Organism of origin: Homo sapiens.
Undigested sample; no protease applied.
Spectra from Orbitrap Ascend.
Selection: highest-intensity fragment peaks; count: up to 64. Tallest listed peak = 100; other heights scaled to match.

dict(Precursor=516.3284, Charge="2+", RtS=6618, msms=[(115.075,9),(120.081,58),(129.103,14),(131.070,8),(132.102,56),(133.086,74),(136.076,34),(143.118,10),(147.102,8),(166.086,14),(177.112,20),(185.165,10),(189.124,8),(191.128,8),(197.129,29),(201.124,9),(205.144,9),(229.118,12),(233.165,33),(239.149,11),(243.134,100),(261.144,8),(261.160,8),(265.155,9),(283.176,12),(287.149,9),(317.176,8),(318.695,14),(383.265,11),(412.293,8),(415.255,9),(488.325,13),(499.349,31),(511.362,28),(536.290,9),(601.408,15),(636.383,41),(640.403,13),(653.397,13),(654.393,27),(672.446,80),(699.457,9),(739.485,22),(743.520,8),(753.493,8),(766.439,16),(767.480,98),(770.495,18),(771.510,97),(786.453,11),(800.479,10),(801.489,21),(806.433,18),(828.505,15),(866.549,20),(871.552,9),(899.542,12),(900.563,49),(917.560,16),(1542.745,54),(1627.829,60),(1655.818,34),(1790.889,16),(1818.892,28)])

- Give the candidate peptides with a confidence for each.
  FLKVLAVEL, 99%

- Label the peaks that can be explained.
  132.102	y1
261.144	y2
261.160	b2
488.325	b4
601.408	b5
672.446	b6
771.510	b7
900.563	b8
243.134	y2-H2O
233.165	a2
743.520	a7
383.265	internal VLAV
412.293	internal KVLA
120.081	Imm-F

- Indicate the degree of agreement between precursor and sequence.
  The deviation from the calculated m/z of 516.3286 is -0.4 ppm.